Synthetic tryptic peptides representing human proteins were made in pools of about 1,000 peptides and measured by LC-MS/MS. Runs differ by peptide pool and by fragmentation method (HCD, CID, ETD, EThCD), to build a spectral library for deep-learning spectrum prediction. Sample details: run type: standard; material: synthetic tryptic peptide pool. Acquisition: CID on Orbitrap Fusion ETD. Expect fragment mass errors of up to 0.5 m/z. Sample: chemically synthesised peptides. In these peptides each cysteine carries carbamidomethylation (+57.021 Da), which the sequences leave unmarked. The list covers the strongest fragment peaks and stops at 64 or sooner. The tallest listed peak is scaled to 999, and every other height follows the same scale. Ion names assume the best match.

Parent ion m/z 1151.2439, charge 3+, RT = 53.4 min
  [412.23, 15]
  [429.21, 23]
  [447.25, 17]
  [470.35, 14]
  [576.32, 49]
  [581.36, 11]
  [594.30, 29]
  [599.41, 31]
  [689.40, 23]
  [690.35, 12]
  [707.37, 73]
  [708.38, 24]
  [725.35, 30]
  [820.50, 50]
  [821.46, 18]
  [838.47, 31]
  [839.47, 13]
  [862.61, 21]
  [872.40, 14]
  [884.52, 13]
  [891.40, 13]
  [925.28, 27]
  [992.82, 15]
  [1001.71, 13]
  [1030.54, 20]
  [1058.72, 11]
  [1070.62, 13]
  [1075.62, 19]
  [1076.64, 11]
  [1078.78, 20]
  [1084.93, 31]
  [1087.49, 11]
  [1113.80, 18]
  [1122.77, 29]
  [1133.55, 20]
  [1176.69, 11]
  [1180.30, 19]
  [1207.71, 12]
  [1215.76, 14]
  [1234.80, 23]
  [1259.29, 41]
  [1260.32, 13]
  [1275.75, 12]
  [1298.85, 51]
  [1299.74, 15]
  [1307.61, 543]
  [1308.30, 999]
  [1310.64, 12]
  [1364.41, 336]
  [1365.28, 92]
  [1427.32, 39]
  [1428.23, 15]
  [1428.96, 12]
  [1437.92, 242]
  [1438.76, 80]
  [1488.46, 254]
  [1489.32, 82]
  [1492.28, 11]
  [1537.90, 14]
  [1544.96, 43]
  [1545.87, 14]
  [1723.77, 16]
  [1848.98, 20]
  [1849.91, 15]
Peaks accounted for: y5 at 599.41; y14^2+ at 862.61; y18^2+ at 1122.77; y21^2+ at 1259.29; y22^2+ at 1307.61; y23^2+ at 1364.41; y24^2+ at 1437.92; y25^2+ at 1488.46; y26^2+ at 1544.96; y27^3+ at 1084.93; b6 at 725.35; b7 at 838.47; b24^2+ at 1427.32; y22-H2O^2+ at 1298.85; b6-H2O at 707.37; b7-H2O at 820.50; b6-H2O isotope at 708.38; b7-H2O isotope at 821.46; b7 isotope at 839.47
Best match: ISYLTFLPSADEIYDCKVEHWGLDEPLLK
Chance of being right: 99%
Modified residues: only the fixed ones
Molecular formula: C160H239N35O48S
Order not shown by the fragments: I1-S2, S9-D11, E12-D15, C16-D24, E25-K29